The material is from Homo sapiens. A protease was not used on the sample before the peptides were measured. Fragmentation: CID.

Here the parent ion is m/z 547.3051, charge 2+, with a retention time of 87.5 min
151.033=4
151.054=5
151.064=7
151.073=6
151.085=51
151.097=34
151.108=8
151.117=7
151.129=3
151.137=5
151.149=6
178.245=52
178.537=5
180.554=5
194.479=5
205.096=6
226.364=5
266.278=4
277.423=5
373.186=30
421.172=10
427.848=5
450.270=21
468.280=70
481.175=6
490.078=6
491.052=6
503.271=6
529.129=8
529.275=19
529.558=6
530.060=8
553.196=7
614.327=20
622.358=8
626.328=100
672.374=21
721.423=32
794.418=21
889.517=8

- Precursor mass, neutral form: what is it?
  1092.596 Da. Working: subtract the proton mass 1.00728 from the m/z, then multiply by 2.

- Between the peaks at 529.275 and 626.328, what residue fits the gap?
  Measured gap 97.053 versus residue mass 97.053: a match to proline (P).

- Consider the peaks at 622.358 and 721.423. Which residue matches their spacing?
  A difference of 99.065 is observed; it matches valine (V), residue mass 99.068.

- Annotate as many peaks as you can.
  205.10: y1 | 373.19: y3 | 450.27: b5-H2O | 468.28: b5 | 529.28: y5 | 622.36: b7 | 626.33: y6 | 721.42: b8 | 794.42: y8 | 889.52: b10

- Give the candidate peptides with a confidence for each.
  VSLPAPGVPAW [0.99]